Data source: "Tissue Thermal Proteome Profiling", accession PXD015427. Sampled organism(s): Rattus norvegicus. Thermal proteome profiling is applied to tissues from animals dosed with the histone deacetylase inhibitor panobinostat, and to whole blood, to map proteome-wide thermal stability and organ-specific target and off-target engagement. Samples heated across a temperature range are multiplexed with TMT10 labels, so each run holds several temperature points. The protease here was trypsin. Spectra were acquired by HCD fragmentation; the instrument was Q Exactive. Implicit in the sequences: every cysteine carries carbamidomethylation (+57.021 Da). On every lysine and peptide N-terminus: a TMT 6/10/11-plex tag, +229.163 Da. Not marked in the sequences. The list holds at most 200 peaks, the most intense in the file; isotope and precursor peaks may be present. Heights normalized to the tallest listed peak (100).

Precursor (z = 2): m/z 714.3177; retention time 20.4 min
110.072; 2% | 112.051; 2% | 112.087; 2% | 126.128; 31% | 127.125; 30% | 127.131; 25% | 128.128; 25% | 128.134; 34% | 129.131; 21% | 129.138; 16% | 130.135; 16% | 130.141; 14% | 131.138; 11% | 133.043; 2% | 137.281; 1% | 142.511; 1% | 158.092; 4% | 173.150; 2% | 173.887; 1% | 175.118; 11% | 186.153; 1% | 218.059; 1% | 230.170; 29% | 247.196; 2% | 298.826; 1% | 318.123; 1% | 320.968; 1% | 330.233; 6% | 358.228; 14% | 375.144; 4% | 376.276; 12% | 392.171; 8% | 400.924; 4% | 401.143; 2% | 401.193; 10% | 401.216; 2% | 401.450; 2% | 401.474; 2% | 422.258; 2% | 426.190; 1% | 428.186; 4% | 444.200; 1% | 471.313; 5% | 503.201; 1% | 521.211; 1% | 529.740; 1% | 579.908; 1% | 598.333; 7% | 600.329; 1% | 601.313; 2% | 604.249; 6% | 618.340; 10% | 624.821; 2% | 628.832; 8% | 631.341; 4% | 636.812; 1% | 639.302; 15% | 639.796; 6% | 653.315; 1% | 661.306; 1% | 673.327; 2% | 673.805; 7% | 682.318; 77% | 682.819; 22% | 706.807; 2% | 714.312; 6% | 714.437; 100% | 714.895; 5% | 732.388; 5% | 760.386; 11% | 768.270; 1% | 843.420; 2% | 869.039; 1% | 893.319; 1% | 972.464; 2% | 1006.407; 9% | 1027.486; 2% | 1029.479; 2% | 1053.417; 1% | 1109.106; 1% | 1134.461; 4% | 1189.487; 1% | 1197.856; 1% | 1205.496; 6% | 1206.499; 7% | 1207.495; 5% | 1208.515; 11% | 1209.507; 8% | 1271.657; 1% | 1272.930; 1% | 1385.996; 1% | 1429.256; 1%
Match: QLCEM(ox)EGCR
Assignment confidence: 99%
Not ruled out: n/a
Calculated mass: 1426.6206 Da; Backbone bonds with an ion: 7 of 8; Measured neutral mass: 1426.621 Da
What each peak is:
imm. R-NH3: 112.087
tag reporter: 126.128
tag reporter: 127.125
tag reporter: 127.131
tag reporter: 128.128
tag reporter: 128.134
tag reporter: 129.131
tag reporter: 129.138
tag reporter: 130.135
tag reporter: 130.141
tag reporter: 131.138
imm. C(cam): 133.043
y1-NH3: 158.092
y1: 175.118
tag ion: 230.170
y2-NH3: 318.123
a1: 330.233
b1: 358.228
y3-NH3: 375.144
y3: 392.171
b2: 471.313
y4-H2O: 503.201
y4: 521.211
y5-CH4SO: 604.249
b3: 631.341
parent-CH4SO(2+): 682.318
parent-CH4SO(2+) M+1: 682.819
parent(2+): 714.312
a4: 732.388
b4: 760.386
b5-CH4SO: 843.420
y7-CH4SO: 893.319
b6-CH4SO: 972.464
y8-CH4SO: 1006.407
b7-CH4SO: 1029.479